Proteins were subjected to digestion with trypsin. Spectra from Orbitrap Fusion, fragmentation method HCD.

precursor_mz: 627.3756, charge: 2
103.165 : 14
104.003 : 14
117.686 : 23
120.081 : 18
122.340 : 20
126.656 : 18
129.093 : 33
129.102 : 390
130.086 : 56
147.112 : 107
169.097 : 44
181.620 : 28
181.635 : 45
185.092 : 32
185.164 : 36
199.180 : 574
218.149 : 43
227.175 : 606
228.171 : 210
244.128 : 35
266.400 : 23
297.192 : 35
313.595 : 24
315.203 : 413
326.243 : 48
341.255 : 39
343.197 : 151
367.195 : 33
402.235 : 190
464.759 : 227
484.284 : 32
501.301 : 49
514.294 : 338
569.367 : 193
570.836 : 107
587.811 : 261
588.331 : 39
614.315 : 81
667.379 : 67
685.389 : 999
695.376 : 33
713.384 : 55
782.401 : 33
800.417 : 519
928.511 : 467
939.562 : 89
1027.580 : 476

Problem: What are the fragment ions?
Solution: {"147.112": "y1+ +K", "218.149": "y2+ +A", "315.203": "y3+ +P", "402.235": "y4+ +S", "501.301": "y5+ +V", "588.331": "y6+ +S", "685.389": "y7+ +P", "343.197": "y7++", "800.417": "y8+ +D", "928.511": "y9+ +K", "464.759": "y9++", "1027.580": "y10+ +V", "514.294": "y10++", "570.836": "y11++ +I", "227.175": "b2+ +LI", "326.243": "b3+ +V", "569.367": "b5+ +KD", "939.562": "b9+", "129.102": "y1-H2O+", "130.086": "y1-NH3+", "297.192": "y3-H2O+", "667.379": "y7-H2O+", "782.401": "y8-H2O+", "199.180": "a2+", "169.097": "internal PA", "185.092": "internal PS", "228.171": "internal VK", "244.128": "internal KD", "341.255": "internal IVK"}

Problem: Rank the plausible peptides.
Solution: LIVKDPSVSPAK (99%)

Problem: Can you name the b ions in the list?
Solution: b2, b3, b5 and b9.

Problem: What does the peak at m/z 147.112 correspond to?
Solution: The annotation at m/z 147.112 is y1+, which stands for the last residue (K), charge 1+.